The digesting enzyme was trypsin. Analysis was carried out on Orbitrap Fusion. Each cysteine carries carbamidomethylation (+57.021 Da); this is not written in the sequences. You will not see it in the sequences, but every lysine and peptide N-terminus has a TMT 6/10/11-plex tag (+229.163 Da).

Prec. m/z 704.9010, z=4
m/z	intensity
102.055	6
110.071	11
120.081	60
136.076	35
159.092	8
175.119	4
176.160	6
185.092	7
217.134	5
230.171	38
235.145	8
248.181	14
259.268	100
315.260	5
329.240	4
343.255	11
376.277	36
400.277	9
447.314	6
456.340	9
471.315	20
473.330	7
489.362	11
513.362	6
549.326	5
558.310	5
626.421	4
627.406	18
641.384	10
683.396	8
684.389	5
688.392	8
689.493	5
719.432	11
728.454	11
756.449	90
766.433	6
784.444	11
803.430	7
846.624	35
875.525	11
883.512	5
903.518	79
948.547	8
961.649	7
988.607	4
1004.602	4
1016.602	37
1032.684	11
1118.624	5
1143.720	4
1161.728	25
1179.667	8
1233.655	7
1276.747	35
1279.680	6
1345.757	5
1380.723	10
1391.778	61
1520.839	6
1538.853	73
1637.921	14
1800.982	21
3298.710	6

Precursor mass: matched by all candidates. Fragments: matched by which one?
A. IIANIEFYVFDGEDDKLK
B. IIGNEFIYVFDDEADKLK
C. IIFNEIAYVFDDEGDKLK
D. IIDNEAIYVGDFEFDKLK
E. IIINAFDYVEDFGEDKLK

IIGNEFIYVFDDEADKLK, listed as B.

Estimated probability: 99%
Explained peaks:
376.277  y1 +K
489.362  y2 +L
846.624  y3 +K
961.649  y4 +D
1032.684  y5 +A
1161.728  y6 +E
1276.747  y7 +D
1391.778  y8 +D
1538.853  y9 +F
1637.921  y10 +V
1800.982  y11 +Y
343.255  b1 +I
456.340  b2 +I
513.362  b3 +G
627.406  b4 +N
756.449  b5 +E
903.518  b6 +F
1016.602  b7 +I
1179.667  b8 +Y
1143.720  y6-18
1520.839  y9-18
315.260  a1
728.454  a5
875.525  a6
988.607  a7
102.055  imm E
120.081  imm F
136.076  imm Y
230.171  whole tag